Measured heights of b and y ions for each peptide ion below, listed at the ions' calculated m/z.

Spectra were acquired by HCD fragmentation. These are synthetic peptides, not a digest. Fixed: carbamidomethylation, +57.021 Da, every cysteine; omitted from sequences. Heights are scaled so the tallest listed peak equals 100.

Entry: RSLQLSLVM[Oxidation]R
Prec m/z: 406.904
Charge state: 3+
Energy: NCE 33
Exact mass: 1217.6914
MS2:
175.119(27%) y1
211.115(3%) y3(2+)
243.145(8%) b4(2+)
244.140(10%) b2
267.657(2%) y4(2+)
322.154(12%) y2
343.203(3%) b6(2+)
357.224(96%) b3
421.223(36%) y3
485.283(100%) b4
534.307(23%) y4
598.367(20%) b5
621.339(28%) y5
685.399(11%) b6
734.423(5%) y6
798.483(2%) b7

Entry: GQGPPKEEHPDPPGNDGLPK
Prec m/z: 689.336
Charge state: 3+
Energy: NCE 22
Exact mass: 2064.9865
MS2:
186.087(4%) b2
244.166(16%) y2
414.271(5%) y4
447.738(27%) y9(2+)
480.730(7%) b9(2+)
553.777(24%) y11(2+)
586.770(100%) b11(2+)
635.297(3%) b12(2+)
686.828(7%) y13(2+)
694.352(5%) b7
797.415(3%) y8
823.394(1%) b8
826.869(6%) b16(2+)
855.379(2%) b17(2+)
863.923(2%) y16(2+)
894.468(48%) y9
911.921(19%) b18(2+)
940.961(8%) y18(2+)
960.453(16%) b9
1106.548(3%) y11
1172.533(6%) b11

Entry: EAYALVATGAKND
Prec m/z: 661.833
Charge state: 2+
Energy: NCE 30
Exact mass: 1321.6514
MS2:
201.087(31%) b2
364.150(42%) b3
376.183(37%) y3
435.187(36%) b4
504.241(39%) y5
548.271(22%) b5
605.289(63%) y6
647.340(13%) b6
676.326(100%) y7
775.394(75%) y8
888.479(56%) y9
959.516(25%) y10

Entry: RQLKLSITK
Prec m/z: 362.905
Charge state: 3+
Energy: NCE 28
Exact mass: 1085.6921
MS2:
147.113(50%) y1
248.160(81%) y2
263.677(5%) b4(2+)
281.184(4%) y5(2+)
285.167(53%) b2
320.219(48%) b5(2+)
345.231(4%) y6(2+)
361.245(21%) y3
363.735(23%) b6(2+)
398.251(91%) b3
420.277(10%) b7(2+)
448.277(96%) y4
470.801(8%) b8(2+)
526.346(100%) b4
561.361(67%) y5
639.430(14%) b5
689.456(9%) y6
726.462(12%) b6
839.546(2%) b7

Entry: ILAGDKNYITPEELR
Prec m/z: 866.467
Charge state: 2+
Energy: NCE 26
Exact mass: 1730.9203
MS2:
175.119(17%) y1
227.175(35%) b2
288.203(33%) y2
417.246(12%) y3
470.261(21%) b5
598.356(16%) b6
631.841(26%) y10(2+)
643.341(86%) y5
712.399(20%) b7
717.865(26%) y12(2+)
744.389(82%) y6
753.383(100%) y13(2+)
809.925(32%) y14(2+)
857.473(77%) y7
875.462(28%) b8
988.546(27%) b9
1020.536(52%) y8
1089.594(21%) b10
1134.579(60%) y9
1262.674(17%) y10
1377.701(9%) y11
1434.722(9%) y12
1505.759(23%) y13

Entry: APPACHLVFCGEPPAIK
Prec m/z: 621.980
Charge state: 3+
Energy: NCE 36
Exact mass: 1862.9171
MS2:
147.113(9%) y1
169.097(27%) b2
260.197(7%) y2
266.150(20%) b3
331.234(3%) y3
428.287(15%) y4
436.221(2%) y8(2+)
525.340(100%) y5
634.277(4%) b6
654.382(2%) y6
684.361(2%) y12(2+)
711.404(12%) y7
718.826(1%) b13(2+)
747.361(4%) b7
764.376(2%) y13(2+)
846.429(2%) b8
848.421(9%) y15(2+)
871.434(14%) y8
1018.503(18%) y9
1117.571(10%) y10
1230.655(6%) y11
1367.714(2%) y12